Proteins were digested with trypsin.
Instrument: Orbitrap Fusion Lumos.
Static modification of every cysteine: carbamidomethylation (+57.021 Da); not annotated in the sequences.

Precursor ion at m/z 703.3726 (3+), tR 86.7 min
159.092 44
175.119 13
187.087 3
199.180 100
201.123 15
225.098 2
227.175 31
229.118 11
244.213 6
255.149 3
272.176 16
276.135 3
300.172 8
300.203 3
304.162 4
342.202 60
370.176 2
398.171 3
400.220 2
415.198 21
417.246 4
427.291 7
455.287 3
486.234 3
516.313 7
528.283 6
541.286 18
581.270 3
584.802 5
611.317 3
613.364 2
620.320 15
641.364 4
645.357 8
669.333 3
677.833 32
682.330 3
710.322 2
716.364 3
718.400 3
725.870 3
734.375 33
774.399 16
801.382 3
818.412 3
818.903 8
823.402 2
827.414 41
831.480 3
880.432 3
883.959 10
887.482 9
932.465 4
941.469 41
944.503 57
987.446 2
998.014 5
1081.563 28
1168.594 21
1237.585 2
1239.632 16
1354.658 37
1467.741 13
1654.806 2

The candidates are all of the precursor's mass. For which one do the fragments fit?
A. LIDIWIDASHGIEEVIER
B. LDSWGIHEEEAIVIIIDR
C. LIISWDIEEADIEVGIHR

Select A (LIDIWIDASHGIEEVIER). Series b and y, matched ions: 27 for A, 4 for B and 6 for C.

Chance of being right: 0.99
Fragment annotation:
  175.119 y_1
  304.162 y_2
  417.246 y_3
  516.313 y_4
  645.357 y_5
  774.399 y_6
  887.482 y_7
  944.503 y_8
  1081.563 y_9
  541.286 y_9++
  1168.594 y_10
  584.802 y_10++
  1239.632 y_11
  620.320 y_11++
  1354.658 y_12
  677.833 y_12++
  1467.741 y_13
  734.375 y_13++
  827.414 y_14++
  883.959 y_15++
  941.469 y_16++
  998.014 y_17++
  227.175 b_2
  342.202 b_3
  455.287 b_4
  641.364 b_5
  611.317 b_11++
  400.220 y_3-NH3
  818.412 y_14-H2O++
  818.903 y_14-NH3++
  932.465 y_16-H2O++
  199.180 a_2
  427.291 a_4
  201.123 internal-ID-CO
  225.098 internal-SH
  229.118 internal-ID
  272.176 internal-IW-CO
  300.172 internal-IW
  415.198 internal-DIW
  486.234 internal-WIDA
  528.283 internal-IDIW
  159.092 W immonium